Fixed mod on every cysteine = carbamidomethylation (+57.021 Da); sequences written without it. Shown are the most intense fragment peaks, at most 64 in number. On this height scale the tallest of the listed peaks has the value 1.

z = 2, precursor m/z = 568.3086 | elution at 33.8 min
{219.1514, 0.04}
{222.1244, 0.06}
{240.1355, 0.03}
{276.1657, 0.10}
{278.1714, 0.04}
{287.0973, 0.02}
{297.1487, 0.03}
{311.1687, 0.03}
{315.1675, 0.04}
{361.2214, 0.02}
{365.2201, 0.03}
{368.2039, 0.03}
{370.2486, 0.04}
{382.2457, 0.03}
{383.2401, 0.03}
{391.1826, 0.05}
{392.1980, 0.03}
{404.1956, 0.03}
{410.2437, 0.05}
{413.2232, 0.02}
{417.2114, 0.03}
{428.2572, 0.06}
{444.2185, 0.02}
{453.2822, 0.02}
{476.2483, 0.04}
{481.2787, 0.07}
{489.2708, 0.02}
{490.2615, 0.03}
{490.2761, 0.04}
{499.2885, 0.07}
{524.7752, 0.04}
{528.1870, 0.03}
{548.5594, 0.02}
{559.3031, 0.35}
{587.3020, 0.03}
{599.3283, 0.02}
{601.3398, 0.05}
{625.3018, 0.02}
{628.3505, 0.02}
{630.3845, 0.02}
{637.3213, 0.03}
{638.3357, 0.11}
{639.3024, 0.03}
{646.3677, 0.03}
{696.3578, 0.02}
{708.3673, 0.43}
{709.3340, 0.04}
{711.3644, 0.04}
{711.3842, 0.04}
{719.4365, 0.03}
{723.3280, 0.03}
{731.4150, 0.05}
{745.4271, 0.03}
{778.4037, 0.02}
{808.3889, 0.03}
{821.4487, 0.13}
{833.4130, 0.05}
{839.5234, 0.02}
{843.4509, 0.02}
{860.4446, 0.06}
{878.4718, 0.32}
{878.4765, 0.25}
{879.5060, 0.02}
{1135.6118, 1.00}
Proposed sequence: EKGLAFVDTR
Confidence in the match: high, 99%
Modifications: none
Precursor error: -0.6 ppm
Matched intensity: 62%
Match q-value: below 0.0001
Protein's organism: Flavobacterium johnsoniae
Precursor neutral mass: 1134.603 Da
Annotated peaks: 240.1355 is b2-H2O | 276.1657 is y2 | 315.1675 is b3 | 410.2437 is b4-H2O | 428.2572 is b4 | 481.2787 is b5-H2O | 490.2615 is y4 | 499.2885 is b5 | 559.3031 is parent-H2O++ | 628.3505 is b6-H2O | 637.3213 is y5 | 646.3677 is b6 | 708.3673 is y6 | 745.4271 is b7 | 821.4487 is y7 | 860.4446 is b8 | 878.4718 is y8 | 1135.6118 is parent

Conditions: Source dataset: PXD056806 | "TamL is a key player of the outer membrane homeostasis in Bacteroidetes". Sample from Flavobacterium johnsoniae. Recorded for this sample: medium: CYE medium. Cleaved with trypsin. Acquisition was done on timsTOF Pro.